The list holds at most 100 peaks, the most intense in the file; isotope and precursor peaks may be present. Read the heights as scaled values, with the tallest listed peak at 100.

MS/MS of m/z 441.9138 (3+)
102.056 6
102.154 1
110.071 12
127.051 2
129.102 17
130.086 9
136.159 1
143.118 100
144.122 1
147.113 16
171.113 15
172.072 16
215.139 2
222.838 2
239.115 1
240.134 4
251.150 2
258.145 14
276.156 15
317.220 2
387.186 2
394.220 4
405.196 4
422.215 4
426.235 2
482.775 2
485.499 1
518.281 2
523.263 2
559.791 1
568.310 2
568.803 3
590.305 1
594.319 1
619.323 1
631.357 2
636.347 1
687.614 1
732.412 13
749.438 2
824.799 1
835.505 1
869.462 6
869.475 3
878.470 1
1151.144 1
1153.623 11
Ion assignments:
147.113 → y1+
276.156 → y2+
405.196 → y3+
518.281 → y4+
732.412 → y6+
869.475 → y7+
1153.623 → y10+
171.113 → b2+
129.102 → y1-H2O+
130.086 → y1-NH3+
258.145 → y2-H2O+
387.186 → y3-H2O+
426.235 → y7-H2O++
482.775 → y8-H2O++
568.310 → y10-H2O++
568.803 → y10-NH3++
143.118 → a2+
172.072 → GN internal
215.139 → TL internal
239.115 → HT internal
251.150 → LH internal
422.215 → GNLH internal
102.056 → imm. E
110.071 → imm. H
144.122 → a2+ isotope
Top hit: AVGNLHTLLEEK, probability 0.99
Chemical formula: C58H98N16O19
Backbone bonds with an ion: 7 of 11
Protein's organism: Nitrososphaera viennensis
Measured neutral mass: 1322.720 Da

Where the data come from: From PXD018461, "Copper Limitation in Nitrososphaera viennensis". Material from Nitrososphaera viennensis EN76 was analysed. Recorded for this sample: strain: EN76; material: cells; treatment: copper limitation (TETA chelator); time: 13 days; extract: TRIzol protein extract. The enzyme used for digestion was trypsin. The spectra were recorded on Q Exactive Plus. The software merged each recognised isotope cluster into one peak at charge 1.